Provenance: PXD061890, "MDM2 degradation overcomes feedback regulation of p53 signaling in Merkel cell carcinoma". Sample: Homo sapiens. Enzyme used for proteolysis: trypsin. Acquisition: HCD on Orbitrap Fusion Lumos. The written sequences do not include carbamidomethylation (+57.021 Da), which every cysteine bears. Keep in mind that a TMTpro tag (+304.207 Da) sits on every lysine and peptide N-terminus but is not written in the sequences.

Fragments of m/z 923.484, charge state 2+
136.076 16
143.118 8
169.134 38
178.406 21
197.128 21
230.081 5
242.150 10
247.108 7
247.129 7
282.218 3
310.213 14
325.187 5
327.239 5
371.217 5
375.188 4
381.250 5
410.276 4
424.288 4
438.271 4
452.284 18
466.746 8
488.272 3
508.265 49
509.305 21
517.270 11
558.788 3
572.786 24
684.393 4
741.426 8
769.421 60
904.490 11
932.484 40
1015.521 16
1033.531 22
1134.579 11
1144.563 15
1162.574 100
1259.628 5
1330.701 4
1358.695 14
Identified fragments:
247.129 → y2 +LD
375.188 → y4 +AG
488.272 → y5 +I
684.393 → y7 +PV
452.284 → b1 +F
509.305 → b2 +G
769.421 → b4 +PY
932.484 → b5 +Y
1033.531 → b6 +T
1162.574 → b7 +E
1259.628 → b8 +P
1358.695 → b9 +V
1015.521 → b6-H2O
1144.563 → b7-H2O
424.288 → a1
741.426 → a4
904.490 → a5
1134.579 → a7
1330.701 → a9
169.134 → PV-CO internal
197.128 → PV internal
242.150 → IAG internal
310.213 → PVI internal
381.250 → PVIA internal
438.271 → PVIAG internal
136.076 → immonium Y
Call: FGPYYTEPVIAGLD 99%
Molecular formula: C82[13C]7H129N15[15N]2O25 | Share of listed intensity explained: 75% | Protein: Proteasome subunit beta type-3 (PSMB3, P49720) | Position in protein: 100-113 | Neutral mass: 1844.953 Da | Specificity: one end was not made by the enzyme | Stretches of unproven order: P3-Y4, A11-G12, L13-D14